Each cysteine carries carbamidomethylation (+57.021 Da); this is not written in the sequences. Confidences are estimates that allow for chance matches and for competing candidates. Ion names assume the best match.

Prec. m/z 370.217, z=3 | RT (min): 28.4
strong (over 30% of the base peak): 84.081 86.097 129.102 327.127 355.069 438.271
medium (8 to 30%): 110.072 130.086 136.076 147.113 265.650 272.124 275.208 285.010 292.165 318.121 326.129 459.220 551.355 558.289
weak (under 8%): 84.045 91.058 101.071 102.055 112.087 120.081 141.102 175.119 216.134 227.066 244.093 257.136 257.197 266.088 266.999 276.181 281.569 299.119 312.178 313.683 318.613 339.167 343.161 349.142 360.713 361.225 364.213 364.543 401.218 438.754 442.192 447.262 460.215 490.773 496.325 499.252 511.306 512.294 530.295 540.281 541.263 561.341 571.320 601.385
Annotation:
- y1, 147.113
- y2, 275.208
- y3, 438.271
- y4, 551.355
- y4^2+, 276.181
- y7^2+, 447.262
- y8^2+, 511.306
- b2, 216.134
- b4, 459.220
- b5, 558.289
- y1-H2O, 129.102
- y1-NH3, 130.086
- y2-H2O, 257.197
- b4-NH3, 442.192
- b5-H2O, 540.281
- b5-NH3, 541.263
- a5, 530.295
- precursor-H2O^3+, 364.213
- precursor-NH3^3+, 364.543
- int. ENV, 343.161
- imm. E-H2O, 84.045
- imm. K-NH3, 84.081
- imm. L/I, 86.097
- imm. E, 102.055
- imm. Y, 136.076
Possible sequences:
1) SKENVLYKK	0.99
Chemical formula: C50H85N13O15
Theoretical neutral mass: 1107.6288 Da
Matched intensity: 53%
Backbone bonds with an ion: 7 of 8
Source protein: 26S proteasome regulatory subunit 4 (PSMC1, P62191)
Location: 422-430
Species: Homo sapiens
Neutral mass: 1107.629 Da
Order not fixed by the main ion series: E3-N4

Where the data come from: Source organism: Homo sapiens. Recorded for this sample: material: glioblastoma cell line cells. For these spectra the fragmentation method was HCD.